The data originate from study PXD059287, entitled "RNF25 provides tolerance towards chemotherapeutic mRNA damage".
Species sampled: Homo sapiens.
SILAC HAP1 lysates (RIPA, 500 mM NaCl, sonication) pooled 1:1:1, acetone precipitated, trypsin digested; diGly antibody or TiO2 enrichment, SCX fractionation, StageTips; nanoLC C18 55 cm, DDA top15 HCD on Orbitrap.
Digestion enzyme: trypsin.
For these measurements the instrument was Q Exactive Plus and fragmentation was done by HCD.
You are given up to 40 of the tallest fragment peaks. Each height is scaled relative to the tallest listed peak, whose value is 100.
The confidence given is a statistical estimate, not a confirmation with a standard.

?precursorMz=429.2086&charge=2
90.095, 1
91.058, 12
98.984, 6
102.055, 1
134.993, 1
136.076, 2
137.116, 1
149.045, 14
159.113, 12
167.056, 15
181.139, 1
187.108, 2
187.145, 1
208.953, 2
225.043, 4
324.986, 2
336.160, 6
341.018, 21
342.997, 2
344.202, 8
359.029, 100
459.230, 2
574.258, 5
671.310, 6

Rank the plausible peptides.
SVPDDYR(+6) [99%]

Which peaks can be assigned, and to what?
159.113	a2
344.202	y2
671.310	y5
336.160	y5++
574.258	y4
187.108	b2
136.076	imm(Y)
459.230	y3
181.139	y1

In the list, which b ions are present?
b2.

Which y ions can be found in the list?
y1, y2, y3, y4 and y5.

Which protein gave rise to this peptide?
Lethal(2) giant larvae protein homolog 1 (LLGL1, Q15334), residues 184 to 190.

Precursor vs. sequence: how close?
By calculation the m/z is 429.2084, which means an error of +0.5 ppm.